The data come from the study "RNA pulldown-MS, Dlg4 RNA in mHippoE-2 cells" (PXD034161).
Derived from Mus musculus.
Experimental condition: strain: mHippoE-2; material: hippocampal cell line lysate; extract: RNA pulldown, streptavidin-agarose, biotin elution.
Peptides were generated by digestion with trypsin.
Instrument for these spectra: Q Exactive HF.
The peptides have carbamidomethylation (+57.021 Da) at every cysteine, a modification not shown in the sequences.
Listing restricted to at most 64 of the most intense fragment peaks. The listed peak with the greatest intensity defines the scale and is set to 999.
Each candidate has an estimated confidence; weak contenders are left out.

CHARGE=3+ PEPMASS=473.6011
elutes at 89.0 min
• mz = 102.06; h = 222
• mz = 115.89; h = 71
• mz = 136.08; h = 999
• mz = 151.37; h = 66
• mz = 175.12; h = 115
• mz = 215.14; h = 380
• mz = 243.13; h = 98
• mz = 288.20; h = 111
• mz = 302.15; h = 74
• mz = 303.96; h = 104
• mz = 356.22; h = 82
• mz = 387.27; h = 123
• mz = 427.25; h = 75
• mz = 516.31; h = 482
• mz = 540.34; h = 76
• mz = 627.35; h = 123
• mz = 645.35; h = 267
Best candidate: LELLAAYEEVIR (confidence 99%)
Molecular formula: C65H107N15O20 | Calculated monoisotopic mass: 1417.7817 Da | Mass error: -0.1 ppm | Cleavages seen: 8 of 11 | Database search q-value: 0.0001 | Source protein: Drebrin (Dbn1, Q9QXS6) | Position in protein: 11-22 | Organism: Mus musculus | Residues the ladder does not order: L1-E2, L4-A5, A6-Y7
Fragment ions: 102.06: imm(E), 136.08: imm(Y), 175.12: y1, 215.14: a2, 243.13: b2, 288.20: y2, 356.22: b3, 387.27: y3, 427.25: int ELLA, 516.31: y4, 540.34: b5, 627.35: y5-H2O, 645.35: y5